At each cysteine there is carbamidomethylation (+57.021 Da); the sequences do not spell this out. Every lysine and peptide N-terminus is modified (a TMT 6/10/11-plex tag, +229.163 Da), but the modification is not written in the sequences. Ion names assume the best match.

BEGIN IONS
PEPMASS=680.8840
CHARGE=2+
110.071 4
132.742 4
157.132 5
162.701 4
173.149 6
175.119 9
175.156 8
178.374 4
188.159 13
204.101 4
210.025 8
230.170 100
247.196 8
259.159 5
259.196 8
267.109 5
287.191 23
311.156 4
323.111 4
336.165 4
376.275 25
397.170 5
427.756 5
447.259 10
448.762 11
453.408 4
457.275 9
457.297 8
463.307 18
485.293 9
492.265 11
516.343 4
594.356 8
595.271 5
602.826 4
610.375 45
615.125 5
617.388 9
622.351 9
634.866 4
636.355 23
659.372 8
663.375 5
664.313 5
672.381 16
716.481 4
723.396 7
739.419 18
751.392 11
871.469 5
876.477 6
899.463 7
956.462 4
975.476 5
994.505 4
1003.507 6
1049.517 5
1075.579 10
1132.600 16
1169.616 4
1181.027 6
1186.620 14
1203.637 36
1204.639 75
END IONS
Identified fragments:
376.275 y1
463.307 y2
610.375 y3
739.419 y4
876.477 y5
287.191 b1
485.293 b3
622.351 b4
751.392 b5
259.196 a1
457.297 a3
594.356 a4
723.396 a5
336.165 int PTH
110.071 H immonium
230.170 whole tag
Ranked matches:
1) GPTHEFSK	secure, 99%
Modifications: only the fixed ones; Explained intensity: 41%

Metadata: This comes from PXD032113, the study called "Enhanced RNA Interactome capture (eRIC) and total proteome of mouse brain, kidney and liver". Sample source (organism): Mus musculus. Sample details: strain: C57BL/6J; genotype: wild type. The proteins had been digested by trypsin. Source instrument: Orbitrap Fusion Lumos.